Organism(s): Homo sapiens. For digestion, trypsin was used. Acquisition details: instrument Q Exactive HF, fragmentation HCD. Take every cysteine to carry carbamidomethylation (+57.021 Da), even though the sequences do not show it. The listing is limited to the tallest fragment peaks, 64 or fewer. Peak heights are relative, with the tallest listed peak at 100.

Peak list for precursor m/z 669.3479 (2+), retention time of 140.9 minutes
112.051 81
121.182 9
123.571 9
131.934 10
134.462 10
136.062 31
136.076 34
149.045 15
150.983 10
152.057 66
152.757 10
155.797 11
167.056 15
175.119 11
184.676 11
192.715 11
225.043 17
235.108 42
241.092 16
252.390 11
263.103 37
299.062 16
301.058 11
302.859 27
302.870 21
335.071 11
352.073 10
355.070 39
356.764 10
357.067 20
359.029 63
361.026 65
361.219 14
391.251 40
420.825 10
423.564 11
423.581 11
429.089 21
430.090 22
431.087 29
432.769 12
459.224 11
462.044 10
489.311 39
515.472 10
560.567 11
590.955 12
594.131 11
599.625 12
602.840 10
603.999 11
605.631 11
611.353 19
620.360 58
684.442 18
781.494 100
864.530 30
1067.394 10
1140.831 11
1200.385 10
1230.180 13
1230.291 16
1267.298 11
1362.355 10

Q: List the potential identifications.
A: DFLT(ph)PPLLSVR
Posterior probability: 99%

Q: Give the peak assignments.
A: 175.119 is y1, 361.219 is y3, 684.442 is y6, 781.494 is y7, 391.251 is y7 2+, 263.103 is b2, 864.530 is y8-H3PO4, 432.769 is y8-H3PO4 2+, 489.311 is y9-H3PO4 2+, 459.224 is b4-H3PO4, 235.108 is a2, 620.360 is parent-H3PO4 2+

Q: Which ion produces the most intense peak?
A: The peak at m/z 781.494 is y7: the last 7 residues (PPLLSVR), charge 1+.

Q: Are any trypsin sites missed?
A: None.

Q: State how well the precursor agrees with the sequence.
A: m/z calculated: 669.3469. Resulting error: +1.5 ppm.